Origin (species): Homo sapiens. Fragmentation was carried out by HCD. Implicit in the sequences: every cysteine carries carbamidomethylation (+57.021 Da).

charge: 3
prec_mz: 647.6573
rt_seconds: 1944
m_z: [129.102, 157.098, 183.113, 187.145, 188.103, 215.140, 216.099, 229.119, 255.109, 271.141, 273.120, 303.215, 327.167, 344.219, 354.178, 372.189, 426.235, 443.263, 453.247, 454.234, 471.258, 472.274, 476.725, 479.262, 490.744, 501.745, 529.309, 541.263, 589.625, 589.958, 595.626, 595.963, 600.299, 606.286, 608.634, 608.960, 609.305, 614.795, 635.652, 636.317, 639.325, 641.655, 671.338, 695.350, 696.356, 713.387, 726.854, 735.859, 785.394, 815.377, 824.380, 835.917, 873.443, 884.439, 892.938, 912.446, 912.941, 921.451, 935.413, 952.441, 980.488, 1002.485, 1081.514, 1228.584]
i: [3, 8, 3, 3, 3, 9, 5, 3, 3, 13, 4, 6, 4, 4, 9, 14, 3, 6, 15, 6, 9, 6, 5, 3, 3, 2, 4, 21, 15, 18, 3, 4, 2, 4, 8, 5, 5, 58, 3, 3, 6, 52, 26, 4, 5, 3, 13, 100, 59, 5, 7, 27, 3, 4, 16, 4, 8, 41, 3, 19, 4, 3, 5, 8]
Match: VGNTVELPEEENTPEKR (near certain)
Elemental formula: C81H133N23O32
Cleavages seen: 11 of 16
Source protein: Neuronal calcium sensor 1 (NCS1, P62166)
Residues: 132-148
Order not fixed by the main ion series: P8-E9, E11-T13, P14-E15, K16-R17
Fragment matches: 129.102 is a2; 157.098 is b2; 188.103 is int(NT-CO); 216.099 is int(NT); 229.119 is int(VE); 255.109 is int(GNT-H2O); 271.141 is b3; 273.120 is int(GNT); 303.215 is y2; 354.178 is b4-H2O; 372.189 is b4; 443.263 is a5; 453.247 is b5-H2O; 454.234 is b5-NH3; 471.258 is b5; 501.745 is y8²⁺; 529.309 is y4; 595.626 is y15³⁺; 595.963 is y15³⁺ isotope; 600.299 is b6; 606.286 is y10-NH3²⁺; 614.795 is y10²⁺; 641.655 is precursor-H2O³⁺; 671.338 is y11²⁺; 696.356 is b7-NH3; 713.387 is b7; 726.854 is y12-H2O²⁺; 735.859 is y12²⁺; 785.394 is y13²⁺; 835.917 is y14²⁺; 873.443 is y7; 892.938 is y15²⁺; 912.446 is y16-H2O²⁺; 912.941 is y16-NH3²⁺; 921.451 is y16²⁺; 1002.485 is y8; 1228.584 is y10